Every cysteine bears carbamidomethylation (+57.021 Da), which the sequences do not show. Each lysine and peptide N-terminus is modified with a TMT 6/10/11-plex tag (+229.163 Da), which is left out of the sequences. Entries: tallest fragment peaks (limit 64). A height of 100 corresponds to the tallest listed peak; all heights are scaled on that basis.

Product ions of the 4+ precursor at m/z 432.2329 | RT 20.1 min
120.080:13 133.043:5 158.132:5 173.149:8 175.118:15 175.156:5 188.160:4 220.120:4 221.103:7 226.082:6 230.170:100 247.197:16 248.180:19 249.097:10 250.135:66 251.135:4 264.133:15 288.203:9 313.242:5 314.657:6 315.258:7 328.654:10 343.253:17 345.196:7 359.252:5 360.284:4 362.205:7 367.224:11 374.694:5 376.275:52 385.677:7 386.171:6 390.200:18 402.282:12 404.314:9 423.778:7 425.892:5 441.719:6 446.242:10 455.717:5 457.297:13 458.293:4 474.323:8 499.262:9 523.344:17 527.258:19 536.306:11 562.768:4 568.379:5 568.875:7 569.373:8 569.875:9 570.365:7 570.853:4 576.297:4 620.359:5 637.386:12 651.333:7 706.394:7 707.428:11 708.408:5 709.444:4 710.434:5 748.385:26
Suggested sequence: LNQQQHPDCK - 99%
Mods: only the fixed ones; Chemical formula: C67[13C]8H122N20[15N]2O22S; Calculated mass: 1724.9034 Da; Bond coverage: 6 of 9; Protein match: 28S rRNA (uridine-N(3))-methyltransferase (SPOUT1, Q5T280); Protein positions: 231-240; Stretches of unproven order: Q3-H6
Identified fragments: 133.043 is imm C(cam); 230.170 is cleaved tag; 315.258 is a1; 343.253 is b1; 359.252 is y1-NH3; 374.694 is y4++; 376.275 is y1; 457.297 is b2; 536.306 is y2; 562.768 is y7-NH3++; 651.333 is y3; 748.385 is y4

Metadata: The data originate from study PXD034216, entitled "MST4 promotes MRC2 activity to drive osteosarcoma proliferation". The sample comes from Homo sapiens. Conditions of this sample: strain: SaOS-2; material: osteosarcoma cells; tmt mix: MST4 overexpression and empty vector control, three replicates each. Proteins were subjected to digestion with trypsin. Acquisition details: instrument Orbitrap Fusion, fragmentation HCD.